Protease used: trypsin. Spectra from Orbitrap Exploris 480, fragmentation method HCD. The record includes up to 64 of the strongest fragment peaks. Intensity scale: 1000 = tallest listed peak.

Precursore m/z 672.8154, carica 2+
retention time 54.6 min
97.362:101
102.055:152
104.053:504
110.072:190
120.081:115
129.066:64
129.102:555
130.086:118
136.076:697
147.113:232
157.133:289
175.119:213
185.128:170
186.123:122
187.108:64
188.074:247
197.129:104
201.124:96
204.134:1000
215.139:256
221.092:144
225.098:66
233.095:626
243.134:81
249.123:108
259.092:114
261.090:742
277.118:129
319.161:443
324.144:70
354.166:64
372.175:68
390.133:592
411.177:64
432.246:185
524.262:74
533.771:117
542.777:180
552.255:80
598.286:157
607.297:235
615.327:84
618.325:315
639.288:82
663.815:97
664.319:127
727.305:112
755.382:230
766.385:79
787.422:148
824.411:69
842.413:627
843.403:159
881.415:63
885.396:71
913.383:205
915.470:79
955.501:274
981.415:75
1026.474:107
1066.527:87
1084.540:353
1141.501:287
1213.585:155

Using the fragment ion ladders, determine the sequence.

Given a precursor m/z of 672.8154 and a charge of 2+, the neutral mass equals 1343.616 Da.

Reading from the C-terminal end, the y series starts at water plus a proton (19.018):
y1 147.113: +128.095 = K
y2 204.134: +57.021 = G
y3 319.161: +115.027 = D
y4 432.246: +113.085 = L/I
y5 618.325: +186.079 = W
y6 755.382: +137.057 = H
y7 842.413: +87.031 = S
y8 955.501: +113.088 = L/I
y9 1084.540: +129.039 = E
y10 1213.585: +129.045 = E
From the last y ion up to MH+: 131.04 = M

b series from the N-terminal end, starting value H+ (1.007):
b2 261.090: +260.083 = a gap, perhaps E + M
b3 390.133: +129.043 = E
b 727.305: +337.172 = residues not identified by this step
b 913.383: +186.078 = W
b 1026.474: +113.091 = L/I
b 1141.501: +115.027 = D
Going from the last b ion to the whole peptide (MH+ minus water): 185.11 = a gap, perhaps G + K

Peptide match MEELSHWIDGK; calc. mass 1343.618 Da. The steps do not tell L from I, so the letters chosen there are not shown by the ladders.

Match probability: 0.99
Peak labels: 147.11 (y1) | 204.13 (y2) | 319.16 (y3) | 432.25 (y4) | 618.33 (y5) | 755.38 (y6) | 842.41 (y7) | 955.50 (y8) | 1084.54 (y9) | 542.78 (y9++) | 1213.59 (y10) | 607.30 (y10++) | 261.09 (b2) | 390.13 (b3) | 727.31 (b6) | 913.38 (b7) | 1026.47 (b8) | 1141.50 (b9) | 129.10 (y1-H2O) | 130.09 (y1-NH3) | 186.12 (y2-H2O) | 187.11 (y2-NH3) | 824.41 (y7-H2O) | 1066.53 (y9-H2O) | 533.77 (y9-H2O++) | 598.29 (y10-H2O++) | 233.10 (a2) | 885.40 (a7) | 663.82 (precursor-H2O++) | 201.12 (internal LS) | 215.14 (internal EL-CO) | 225.10 (internal SH) | 243.13 (internal EL) | 259.09 (internal EE) | 324.14 (internal HW) | 354.17 (internal EEL-H2O) | 372.18 (internal EEL) | 411.18 (internal SHW) | 524.26 (internal LSHW) | 552.26 (internal HWID) | 102.06 (E immonium) | 104.05 (M immonium) | 110.07 (H immonium) | 664.32 (precursor-H2O++ 13C)